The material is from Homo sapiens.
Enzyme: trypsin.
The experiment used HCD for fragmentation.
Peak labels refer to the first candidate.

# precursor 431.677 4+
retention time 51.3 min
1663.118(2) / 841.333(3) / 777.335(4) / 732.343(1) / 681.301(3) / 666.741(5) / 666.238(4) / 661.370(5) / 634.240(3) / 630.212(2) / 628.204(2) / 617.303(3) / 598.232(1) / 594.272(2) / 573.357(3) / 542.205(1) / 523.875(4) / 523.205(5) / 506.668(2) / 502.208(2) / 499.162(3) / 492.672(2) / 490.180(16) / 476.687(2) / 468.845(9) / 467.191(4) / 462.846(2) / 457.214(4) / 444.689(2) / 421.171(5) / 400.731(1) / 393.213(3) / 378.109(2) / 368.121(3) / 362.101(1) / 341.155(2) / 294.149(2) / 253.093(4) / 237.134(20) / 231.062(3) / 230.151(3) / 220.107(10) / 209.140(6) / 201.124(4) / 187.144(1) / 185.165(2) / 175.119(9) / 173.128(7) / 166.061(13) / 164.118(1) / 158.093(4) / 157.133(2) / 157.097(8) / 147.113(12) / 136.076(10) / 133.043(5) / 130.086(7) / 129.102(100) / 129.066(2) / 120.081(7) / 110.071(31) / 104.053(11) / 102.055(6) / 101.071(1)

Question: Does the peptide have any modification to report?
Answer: Yes, this peptide has carbamidomethylation on C9 and oxidation on M13.

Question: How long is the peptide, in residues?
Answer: Length: 14 residues.

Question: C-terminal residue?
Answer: Lysine (K).

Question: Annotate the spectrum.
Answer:
  102.055 immonium E
  104.053 immonium M
  110.071 immonium H
  129.102 a2
  130.086 y1-17
  133.043 immonium C(cam)
  136.076 immonium Y
  147.113 y1
  157.097 b2
  209.140 internal VH-28
  230.151 y2-64
  231.062 internal DD
  237.134 internal VH
  253.093 internal HD
  294.149 y2
  341.155 y5(2+)
  362.101 internal DDM
  368.121 internal HDD
  393.213 y3-64
  421.171 y6(2+)
  457.214 y3
  467.191 internal VHDD
  476.687 y7-18(2+)
  490.180 y11(3+)
  499.162 internal HDDM
  523.205 y12(3+)
  542.205 y8-18(2+)
  594.272 y4
  617.303 y5-64
  634.240 b11(2+)
  666.238 y10(2+)
  666.741 y10(2+) M+1
  681.301 y5
  777.335 y6-64
  841.333 y6

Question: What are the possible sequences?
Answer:
- GVVHDDMEC(cam)SHYM(ox)K: 99%

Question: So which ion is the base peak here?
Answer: You are looking at a2 at m/z 129.102, which corresponds to the first 2 residues (GV), charge 1+, minus CO.

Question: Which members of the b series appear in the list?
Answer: b2 and b11.

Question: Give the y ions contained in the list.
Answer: y1, y2, y3, y4, y5, y6, y10, y11 and y12.